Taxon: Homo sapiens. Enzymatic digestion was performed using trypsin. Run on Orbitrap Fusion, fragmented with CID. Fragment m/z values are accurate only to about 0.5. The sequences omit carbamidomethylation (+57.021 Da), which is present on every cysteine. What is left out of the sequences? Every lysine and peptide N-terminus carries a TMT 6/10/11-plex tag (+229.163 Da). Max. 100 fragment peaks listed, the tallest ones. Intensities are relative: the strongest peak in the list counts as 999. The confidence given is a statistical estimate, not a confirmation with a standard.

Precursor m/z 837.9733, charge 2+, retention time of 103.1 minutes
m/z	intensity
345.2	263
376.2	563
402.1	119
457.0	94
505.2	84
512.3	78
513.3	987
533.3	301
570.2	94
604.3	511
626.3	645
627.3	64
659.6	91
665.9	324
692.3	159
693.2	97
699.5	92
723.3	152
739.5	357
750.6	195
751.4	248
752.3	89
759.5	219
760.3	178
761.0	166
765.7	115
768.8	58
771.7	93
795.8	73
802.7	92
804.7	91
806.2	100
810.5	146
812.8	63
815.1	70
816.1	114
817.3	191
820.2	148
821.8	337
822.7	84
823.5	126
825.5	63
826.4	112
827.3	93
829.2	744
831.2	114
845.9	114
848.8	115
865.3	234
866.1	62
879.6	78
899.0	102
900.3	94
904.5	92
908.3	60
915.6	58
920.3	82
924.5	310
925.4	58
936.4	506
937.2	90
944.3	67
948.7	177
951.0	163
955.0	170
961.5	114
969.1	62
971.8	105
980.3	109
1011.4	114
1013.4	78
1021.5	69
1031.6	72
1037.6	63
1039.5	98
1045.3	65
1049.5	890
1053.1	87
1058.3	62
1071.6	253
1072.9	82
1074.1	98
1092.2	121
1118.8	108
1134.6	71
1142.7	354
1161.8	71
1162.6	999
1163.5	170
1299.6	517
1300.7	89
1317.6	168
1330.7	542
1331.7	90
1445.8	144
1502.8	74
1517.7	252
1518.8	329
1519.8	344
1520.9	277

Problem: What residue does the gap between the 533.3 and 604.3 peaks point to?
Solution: Here the gap is 71.0, a match for alanine (A) with its residue mass of 71.0.

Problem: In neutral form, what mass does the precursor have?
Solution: (m/z − 1.00728) × 2 = 1673.932 Da.

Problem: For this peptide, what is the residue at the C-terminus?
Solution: Lysine [K].

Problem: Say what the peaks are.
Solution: 345.2 (b1), 376.2 (y1), 402.1 (b2), 505.2 (a3), 513.3 (y2), 533.3 (b3), 604.3 (b4), 626.3 (y3), 627.3 (y3 M+1), 665.9 (y10^2+), 723.3 (a5), 739.5 (y4), 751.4 (b5), 752.3 (b5 M+1), 810.5 (y5), 829.2 (p-18^2+), 865.3 (b6), 908.3 (a7), 924.5 (y6), 925.4 (y6 M+1), 936.4 (b7), 937.2 (b7 M+1), 1021.5 (a8), 1031.6 (b8-18), 1049.5 (b8), 1071.6 (y7), 1134.6 (a9), 1142.7 (y8), 1162.6 (b9), 1163.5 (b9 M+1), 1299.6 (b10), 1300.7 (b10 M+1), 1330.7 (y10), 1331.7 (y10 M+1)

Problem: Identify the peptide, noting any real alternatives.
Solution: DGMAFNALIHK - very high, 99%